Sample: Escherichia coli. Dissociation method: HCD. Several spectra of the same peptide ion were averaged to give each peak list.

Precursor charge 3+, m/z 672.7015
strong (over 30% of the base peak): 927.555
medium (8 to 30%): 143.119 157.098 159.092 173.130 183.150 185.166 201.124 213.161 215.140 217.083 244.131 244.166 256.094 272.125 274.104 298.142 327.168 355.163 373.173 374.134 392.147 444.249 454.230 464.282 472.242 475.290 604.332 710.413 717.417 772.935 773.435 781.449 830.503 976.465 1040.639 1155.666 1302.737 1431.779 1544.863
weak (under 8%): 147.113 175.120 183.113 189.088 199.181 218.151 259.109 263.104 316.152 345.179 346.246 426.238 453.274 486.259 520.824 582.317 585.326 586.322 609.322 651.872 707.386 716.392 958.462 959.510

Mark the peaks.
147.113,y(1)
157.098,b(2)
185.166,VI-CO internal
189.088,DT-CO internal
201.124,y(2)-NH3
213.161,VI internal
217.083,DT internal
218.151,y(2)
244.131,a(3)
256.094,GDT-H2O internal
263.104,FD internal
272.125,b(3)
274.104,GDT internal
298.142,DTV-H2O internal
316.152,DTV internal
345.179,a(4)
346.246,y(3)
355.163,b(4)-H2O
373.173,b(4)
374.134,EFD-H2O internal
392.147,EFD internal
444.249,a(5)
453.274,PLLE internal
454.230,b(5)-H2O
464.282,y(8)(2+)
472.242,b(5)
475.290,y(4)
520.824,y(9)(2+)
582.317,PLLEE internal
585.326,b(6)
586.322,y(5)-H2O
604.332,y(5)
651.872,y(11)(2+)
707.386,y(12)-H2O(2+)
710.413,PLLEEK internal
716.392,y(12)(2+)
717.417,y(6)
772.935,y(13)(2+)
773.435,y(13)(2+)+i
830.503,y(7)
927.555,y(8)
958.462,b(9)-H2O
976.465,b(9)
1040.639,y(9)
1155.666,y(10)
1302.737,y(11)
1431.779,y(12)
1544.863,y(13)

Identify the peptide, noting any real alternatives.
VGDTVIEFDLPLLEEKAK
Match confidence: 99%

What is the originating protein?
PTS system glucose-specific EIIA component (crr, P69783), residues 116 to 133.

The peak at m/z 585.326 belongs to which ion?
m/z 585.326 represents b(6), namely the first 6 residues (VGDTVI), charge 1+.

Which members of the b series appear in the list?
b2, b3, b4, b5, b6 and b9.